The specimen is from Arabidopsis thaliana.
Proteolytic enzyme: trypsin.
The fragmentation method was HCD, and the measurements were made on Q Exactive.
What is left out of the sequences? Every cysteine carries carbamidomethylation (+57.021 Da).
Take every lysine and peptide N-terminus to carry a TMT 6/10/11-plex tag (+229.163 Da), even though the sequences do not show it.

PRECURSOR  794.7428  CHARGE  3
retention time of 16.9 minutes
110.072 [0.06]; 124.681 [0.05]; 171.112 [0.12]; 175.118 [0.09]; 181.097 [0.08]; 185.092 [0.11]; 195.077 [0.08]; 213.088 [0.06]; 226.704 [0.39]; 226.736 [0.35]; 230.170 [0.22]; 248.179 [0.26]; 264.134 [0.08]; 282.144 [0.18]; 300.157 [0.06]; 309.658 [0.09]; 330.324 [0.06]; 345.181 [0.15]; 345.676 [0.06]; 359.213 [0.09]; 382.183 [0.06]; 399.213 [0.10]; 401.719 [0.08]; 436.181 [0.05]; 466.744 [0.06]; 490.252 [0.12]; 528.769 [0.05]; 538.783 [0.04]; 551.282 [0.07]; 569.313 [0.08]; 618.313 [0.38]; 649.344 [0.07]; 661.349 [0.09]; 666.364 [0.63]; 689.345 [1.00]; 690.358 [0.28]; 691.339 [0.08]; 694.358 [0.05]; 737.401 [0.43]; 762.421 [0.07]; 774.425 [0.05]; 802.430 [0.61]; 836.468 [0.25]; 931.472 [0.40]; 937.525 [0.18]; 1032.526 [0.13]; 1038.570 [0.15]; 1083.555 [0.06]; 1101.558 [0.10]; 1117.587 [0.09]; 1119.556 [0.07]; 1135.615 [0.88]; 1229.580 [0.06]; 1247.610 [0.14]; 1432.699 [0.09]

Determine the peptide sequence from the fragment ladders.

Neutral precursor mass: 2381.207 Da, from m/z 794.7428 at charge 3+.

From the C-terminus, the y series, with water plus one proton (19.018) as its origin:
y1 175.118: +156.100 = R
y3 399.213: +224.095 = perhaps H + S (order unknown)
y5 569.313: +170.100 = perhaps A + V, or G + L/I (order unknown)
y6 666.364: +97.051 = P
y7 737.401: +71.037 = A
y8 836.468: +99.067 = V
y9 937.525: +101.057 = T
y10 1038.570: +101.045 = T
y11 1135.615: +97.045 = P
Subtract the last y ion from the whole peptide (MH+): 1246.60 = a stretch of undetermined residues

The b series goes from the N-terminus, and its starting value is a proton (1.007):
b1 359.213: +358.206 = E with the terminal +229.16
b2 490.252: +131.039 = M
b3 618.313: +128.061 = Q
b4 689.345: +71.032 = A
b5 802.430: +113.085 = L/I
b6 931.472: +129.042 = E
b7 1032.526: +101.054 = T
b8 1119.556: +87.030 = S
b9 1247.610: +128.054 = Q

Combined: EMQALETSQPTTVAP(170.100 Da)(224.095 Da)R. These steps give only the mass of each gap. L stands for leucine or isoleucine, which have the same mass.

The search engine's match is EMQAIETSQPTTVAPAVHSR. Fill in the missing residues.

The gap of 170.100 is AV, calculated 170.106.
The gap of 224.095 is HS, calculated 224.091.
The whole peptide comes to 2381.221 Da, against 2381.207 measured.

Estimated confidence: very strong, 99%
Peak annotations: immonium H = 110.072; internal VA = 171.112; y1 = 175.118; cleaved tag = 230.170; internal PTT-H2O = 282.144; internal PTT = 300.157; b1 = 359.213; y3-NH3 = 382.183; y3 = 399.213; b2 = 490.252; y5 = 569.313; b3 = 618.313; y6-NH3 = 649.344; a4 = 661.349; y6 = 666.364; b4 = 689.345; b4 13C = 690.358; y7 = 737.401; a5 = 774.425; b5 = 802.430; y8 = 836.468; b6 = 931.472; y9 = 937.525; b7 = 1032.526; y10 = 1038.570; b8-H2O = 1101.558; y11-H2O = 1117.587; b8 = 1119.556; y11 = 1135.615; b9-H2O = 1229.580; b9 = 1247.610